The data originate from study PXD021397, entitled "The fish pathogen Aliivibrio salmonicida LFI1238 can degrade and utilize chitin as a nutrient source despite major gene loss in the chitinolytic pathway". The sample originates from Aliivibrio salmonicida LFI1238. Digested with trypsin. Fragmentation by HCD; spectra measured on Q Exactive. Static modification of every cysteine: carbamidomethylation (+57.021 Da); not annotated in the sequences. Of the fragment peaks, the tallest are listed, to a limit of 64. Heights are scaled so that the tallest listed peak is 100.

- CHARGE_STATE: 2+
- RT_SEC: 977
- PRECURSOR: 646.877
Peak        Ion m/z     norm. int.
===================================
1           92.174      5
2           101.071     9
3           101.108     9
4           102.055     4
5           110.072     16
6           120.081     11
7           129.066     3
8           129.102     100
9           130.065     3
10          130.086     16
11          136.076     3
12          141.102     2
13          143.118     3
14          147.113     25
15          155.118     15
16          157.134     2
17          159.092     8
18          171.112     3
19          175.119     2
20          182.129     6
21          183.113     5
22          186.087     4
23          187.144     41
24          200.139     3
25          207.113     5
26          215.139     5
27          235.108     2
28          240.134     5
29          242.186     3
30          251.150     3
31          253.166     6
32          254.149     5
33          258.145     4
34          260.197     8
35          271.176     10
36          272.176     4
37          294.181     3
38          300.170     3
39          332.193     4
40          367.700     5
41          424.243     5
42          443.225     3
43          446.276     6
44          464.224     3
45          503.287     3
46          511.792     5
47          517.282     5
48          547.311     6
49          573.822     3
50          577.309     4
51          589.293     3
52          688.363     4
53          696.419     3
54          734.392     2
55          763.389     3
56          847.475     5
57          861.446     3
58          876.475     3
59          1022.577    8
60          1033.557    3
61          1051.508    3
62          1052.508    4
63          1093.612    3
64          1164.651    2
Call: KAAPTQHLWIK [0.99]
Modifications: none
Molecular formula: C61H97N17O14
Theoretical neutral mass: 1291.7401 Da
Explained intensity: 65%
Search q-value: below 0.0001
Protein match: Acyl-CoA thioesterase 2 (tesB, B6EH71)
Position in protein: 173-183
Organism: Aliivibrio salmonicida
Precursor neutral mass: 1291.739 Da
Ions assigned:
- 147.113: y1
- 260.197: y2
- 446.276: y3
- 696.419: y5
- 1022.577: y8
- 511.792: y8²⁺
- 1093.612: y9
- 547.311: y9²⁺
- 1164.651: y10
- 200.139: b2
- 271.176: b3
- 734.392: b7
- 367.700: b7²⁺
- 847.475: b8
- 424.243: b8²⁺
- 1033.557: b9
- 517.282: b9²⁺
- 573.822: b10²⁺
- 129.102: y1-H2O
- 130.086: y1-NH3
- 242.186: y2-H2O
- 182.129: b2-H2O
- 183.113: b2-NH3
- 253.166: b3-H2O
- 254.149: b3-NH3
- 101.108: a1
- 240.134: int. AAP
- 464.224: int. PTQH
- 577.309: int. PTQHL
- 763.389: int. PTQHLW
- 101.071: Q immonium
- 110.072: H immonium
- 159.092: W immonium
Likely interfering peptide: TLKEGQKVSFEVEQGQK, 3+, precursor 645.68. Ions: b2 215.139, y3 332.193, y5 589.293, y6 688.363, y9 1051.508